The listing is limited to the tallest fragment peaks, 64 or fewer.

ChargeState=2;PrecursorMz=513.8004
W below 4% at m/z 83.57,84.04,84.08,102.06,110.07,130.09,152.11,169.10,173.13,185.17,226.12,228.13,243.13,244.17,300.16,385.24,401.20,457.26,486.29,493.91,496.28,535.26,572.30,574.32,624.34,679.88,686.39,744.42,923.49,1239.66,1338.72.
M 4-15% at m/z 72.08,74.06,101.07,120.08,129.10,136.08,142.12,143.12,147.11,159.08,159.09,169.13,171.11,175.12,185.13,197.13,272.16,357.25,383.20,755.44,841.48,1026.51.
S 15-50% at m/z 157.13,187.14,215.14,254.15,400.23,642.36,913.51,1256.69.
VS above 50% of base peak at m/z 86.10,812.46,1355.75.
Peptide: ITGIELPQR
Posterior probability: 99%
Modified residues: none; Calculated mass: 1025.5869 Da; Precursor mass error: -0.7 ppm; Share of listed intensity explained: 68%; Bond coverage: 6 of 8; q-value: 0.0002; Observed mass: 1025.586 Da
Fragment matches: 86.10: imm(L/I) | 812.46: y7 | 642.36: y5 | 187.14: a2 | 215.14: b2 | 913.51: y8 | 400.23: y3 | 254.15: b3-H2O | 272.16: b3 | 143.12: int(GI-CO) | 175.12: y1 | 755.44: y6 | 357.25: a4 | 383.20: y3-NH3 | 197.13: b2-H2O | 171.11: int(GI) | 74.06: imm(T) | 101.07: imm(Q) | 159.08: int(TG) | 84.04: imm(E-H2O) | 300.16: int(GIE) | 457.26: y8 2+ | 401.20: int(TGIE) | 496.28: b5-H2O | 385.24: b4 | 243.13: int(IE) | 624.34: y5-H2O | 102.06: imm(E) | 226.12: int(PQ) | 244.17: a3

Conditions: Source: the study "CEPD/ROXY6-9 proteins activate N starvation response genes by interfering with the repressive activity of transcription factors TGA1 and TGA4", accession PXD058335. Organism(s): Arabidopsis thaliana. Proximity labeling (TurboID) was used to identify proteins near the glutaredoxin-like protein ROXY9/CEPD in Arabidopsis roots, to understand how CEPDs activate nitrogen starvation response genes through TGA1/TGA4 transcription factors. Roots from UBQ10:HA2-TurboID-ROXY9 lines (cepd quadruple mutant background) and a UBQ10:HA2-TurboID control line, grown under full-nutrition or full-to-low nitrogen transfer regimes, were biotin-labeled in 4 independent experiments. The sample: strain: Col-0; material: root; treatment: biotin 150 µM, 1 h; extract: streptavidin pull-down of biotinylated proteins. Digestion protease: trypsin. Mass spectrometer used: Q Exactive HF. Where isotope peaks gave a fragment's charge, it was converted to its singly charged m/z.